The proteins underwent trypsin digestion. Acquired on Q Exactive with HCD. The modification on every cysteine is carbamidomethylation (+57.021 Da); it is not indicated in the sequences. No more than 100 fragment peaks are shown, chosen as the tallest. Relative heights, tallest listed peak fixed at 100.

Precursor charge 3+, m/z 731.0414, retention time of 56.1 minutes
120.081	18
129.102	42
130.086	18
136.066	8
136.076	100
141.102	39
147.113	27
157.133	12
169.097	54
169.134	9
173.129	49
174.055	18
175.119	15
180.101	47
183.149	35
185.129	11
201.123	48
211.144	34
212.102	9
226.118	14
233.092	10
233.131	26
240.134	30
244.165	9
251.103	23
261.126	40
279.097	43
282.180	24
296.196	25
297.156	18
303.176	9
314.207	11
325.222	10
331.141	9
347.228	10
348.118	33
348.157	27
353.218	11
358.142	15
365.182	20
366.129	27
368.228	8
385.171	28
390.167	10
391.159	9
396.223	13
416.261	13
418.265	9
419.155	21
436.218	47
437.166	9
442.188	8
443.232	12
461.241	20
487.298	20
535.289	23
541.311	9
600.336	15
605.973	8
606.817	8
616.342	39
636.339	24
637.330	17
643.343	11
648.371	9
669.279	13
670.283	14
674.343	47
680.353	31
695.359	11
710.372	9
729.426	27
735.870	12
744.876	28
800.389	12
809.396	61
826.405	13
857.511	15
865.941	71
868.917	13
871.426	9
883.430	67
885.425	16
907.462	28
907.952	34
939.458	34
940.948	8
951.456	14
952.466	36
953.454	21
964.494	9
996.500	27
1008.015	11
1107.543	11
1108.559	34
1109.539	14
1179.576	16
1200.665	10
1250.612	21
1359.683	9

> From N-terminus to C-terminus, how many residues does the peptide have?
It has 19 residues.

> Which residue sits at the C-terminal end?
Arginine (R).

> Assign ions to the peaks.
173.129 a2 | 175.119 y1 | 201.123 b2 | 296.196 b3-H2O | 303.176 y2 | 314.207 b3 | 348.157 internal-SIM(+15.99) | 390.167 internal-M(+15.99)IE | 416.261 y3 | 443.232 b4-H2O | 461.241 b4 | 487.298 y4 | 600.336 y11++ | 616.342 y5 | 680.353 y12++ | 729.426 y6 | 735.870 y13-H2O++ | 744.876 y13++ | 800.389 y14-H2O++ | 809.396 y14++ | 857.511 y7 | 865.941 y15++ | 907.462 y16-CH4SO++ | 939.458 y16++

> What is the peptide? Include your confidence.
LSIM(+15.99)IEECGGLDKIEALQR
Confidence: confident, 99%

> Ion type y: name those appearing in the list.
y1, y2, y3, y4, y5, y6, y7, y11, y12, y13, y14, y15 and y16.

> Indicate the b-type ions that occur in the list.
b2, b3 and b4.